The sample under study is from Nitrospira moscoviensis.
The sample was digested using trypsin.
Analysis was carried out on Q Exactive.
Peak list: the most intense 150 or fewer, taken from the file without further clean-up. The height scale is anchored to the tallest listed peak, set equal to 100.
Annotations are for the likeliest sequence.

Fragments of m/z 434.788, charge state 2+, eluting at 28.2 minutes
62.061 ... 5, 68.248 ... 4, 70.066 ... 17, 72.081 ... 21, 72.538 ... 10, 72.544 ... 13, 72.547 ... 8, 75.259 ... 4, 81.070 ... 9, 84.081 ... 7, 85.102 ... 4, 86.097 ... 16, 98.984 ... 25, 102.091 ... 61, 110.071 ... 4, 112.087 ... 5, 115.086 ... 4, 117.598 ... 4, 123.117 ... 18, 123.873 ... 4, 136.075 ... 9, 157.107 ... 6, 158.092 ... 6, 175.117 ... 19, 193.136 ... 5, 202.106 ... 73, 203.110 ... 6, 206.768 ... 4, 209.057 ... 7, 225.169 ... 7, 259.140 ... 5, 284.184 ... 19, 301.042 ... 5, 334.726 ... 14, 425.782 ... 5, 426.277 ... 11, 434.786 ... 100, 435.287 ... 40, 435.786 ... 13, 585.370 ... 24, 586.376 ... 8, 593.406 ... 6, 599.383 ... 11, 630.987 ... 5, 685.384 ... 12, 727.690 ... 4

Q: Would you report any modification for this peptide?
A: No.

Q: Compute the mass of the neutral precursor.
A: The value is 867.561 Da, the product of (m/z − 1.00728) and 2.

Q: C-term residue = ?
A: R = arginine.

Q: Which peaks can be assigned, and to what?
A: 175.117 y1 +R | 599.383 y5 | 593.406 b5 | 157.107 y1-H2O | 158.092 y1-NH3 | 259.140 y2-NH3 | 425.782 parent-H2O^2+ | 426.277 parent-NH3^2+ | 434.786 parent^2+ | 70.066 immonium P | 86.097 immonium L/I | 112.087 immonium R-NH3 | 435.287 parent^2+ M+1 | 435.786 parent^2+ M+2

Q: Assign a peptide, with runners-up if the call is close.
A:
  RLPLLTR (prob. 0.90)

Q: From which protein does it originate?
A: Ribonuclease VapC (vapC, A0A0K2G8M8), residues 102 to 108.

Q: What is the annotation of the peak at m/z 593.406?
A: That peak, m/z 593.406, is b5: the first 5 residues (RLPLL), charge 1+.

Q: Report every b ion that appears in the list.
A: b5.

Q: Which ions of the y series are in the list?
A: y1 and y5.